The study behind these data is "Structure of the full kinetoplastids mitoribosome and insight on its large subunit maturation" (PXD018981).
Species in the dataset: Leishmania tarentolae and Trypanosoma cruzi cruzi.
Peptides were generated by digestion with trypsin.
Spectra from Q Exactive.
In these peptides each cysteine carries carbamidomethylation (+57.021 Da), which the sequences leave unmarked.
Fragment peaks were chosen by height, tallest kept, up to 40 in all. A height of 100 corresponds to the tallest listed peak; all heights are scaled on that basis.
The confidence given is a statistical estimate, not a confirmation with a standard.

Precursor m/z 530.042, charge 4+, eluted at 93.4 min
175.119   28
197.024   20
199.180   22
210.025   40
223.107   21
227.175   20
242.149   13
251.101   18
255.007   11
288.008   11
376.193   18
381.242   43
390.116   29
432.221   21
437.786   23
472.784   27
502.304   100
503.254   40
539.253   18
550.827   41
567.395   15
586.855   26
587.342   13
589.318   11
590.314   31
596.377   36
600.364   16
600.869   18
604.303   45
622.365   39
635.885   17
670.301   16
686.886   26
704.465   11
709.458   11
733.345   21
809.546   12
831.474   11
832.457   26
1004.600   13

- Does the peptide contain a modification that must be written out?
  Modifications to report: none.

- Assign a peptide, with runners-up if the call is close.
    RIALLHGLEPVANETAQER (99%)

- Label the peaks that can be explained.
  175.119 = y1+, 432.221 = y3+, 503.254 = y4+, 604.303 = y5+, 733.345 = y6+, 567.395 = b5+, 381.242 = b7++, 437.786 = b8++, 502.304 = b9++, 550.827 = b10++, 600.364 = b11++, 635.885 = b12++, 199.180 = int(LL-CO), 227.175 = int(LL), 600.869 = b11++ isotope

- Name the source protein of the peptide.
  Uncharacterized protein (C3747_136g108, A0A2V2W9E3, Trypanosoma cruzi), residues 540 to 558; it is shared, with other genes numbering 2.

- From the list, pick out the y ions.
  y1, y3, y4, y5 and y6.

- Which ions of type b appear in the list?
  b5, b7, b8, b9, b10, b11 and b12.

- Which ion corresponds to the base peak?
  m/z 502.304 = b9++; the first 9 residues (RIALLHGLE), charge 2+.